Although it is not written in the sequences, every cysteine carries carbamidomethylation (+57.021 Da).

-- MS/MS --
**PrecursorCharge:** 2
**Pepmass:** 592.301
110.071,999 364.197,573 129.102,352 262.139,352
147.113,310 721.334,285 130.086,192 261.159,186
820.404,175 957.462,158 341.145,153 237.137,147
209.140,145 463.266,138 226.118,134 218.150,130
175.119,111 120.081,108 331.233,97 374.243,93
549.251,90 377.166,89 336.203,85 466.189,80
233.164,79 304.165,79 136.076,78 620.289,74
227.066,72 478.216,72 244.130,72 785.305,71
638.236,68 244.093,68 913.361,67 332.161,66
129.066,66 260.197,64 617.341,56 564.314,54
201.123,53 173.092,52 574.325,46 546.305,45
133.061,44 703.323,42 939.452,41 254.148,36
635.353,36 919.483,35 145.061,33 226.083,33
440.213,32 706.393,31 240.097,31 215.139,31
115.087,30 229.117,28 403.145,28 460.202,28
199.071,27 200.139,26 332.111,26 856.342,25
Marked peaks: 147.113 = y1 +K; 262.139 = y2 +D; 377.166 = y3 +D; 478.216 = y4 +T; 549.251 = y5 +A; 620.289 = y6 +A; 721.334 = y7 +T; 820.404 = y8 +V; 957.462 = y9 +H; 364.197 = b3 +[Formyl]-VVH; 463.266 = b4 +V; 564.314 = b5 +T; 635.353 = b6 +A; 706.393 = b7 +A; 129.102 = y1-H2O; 130.086 = y1-NH3; 244.130 = y2-H2O; 460.202 = y4-H2O; 703.323 = y7-H2O; 939.452 = y9-H2O; 546.305 = b5-H2O; 617.341 = b6-H2O; 336.203 = a3; 173.092 = int. TA; 201.123 = int. VT; 209.140 = int. VH-CO; 237.137 = int. VH; 332.111 = int. TDD; 403.145 = int. ATDD; 110.071 = imm. H
ID: [Formyl]-VVHVTAATDDK (confidence 0.90)
Modified residues: formylation on the N-terminus; Molecular formula: C50H82N14O19; Bond coverage: 9 of 10; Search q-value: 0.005

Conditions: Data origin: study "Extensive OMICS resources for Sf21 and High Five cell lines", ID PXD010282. The study covers Spodoptera frugiperda and Trichoplusia ni. The sample: strain: Sf21; material: cells; extract: tryptic peptides, high pH reversed-phase prefractionated; method: MaxQuant Andromeda peak list, HCD FTMS. The sample was digested using trypsin. Peaks come from MaxQuant's processed lists, in which most multiply charged fragments are given as 1+.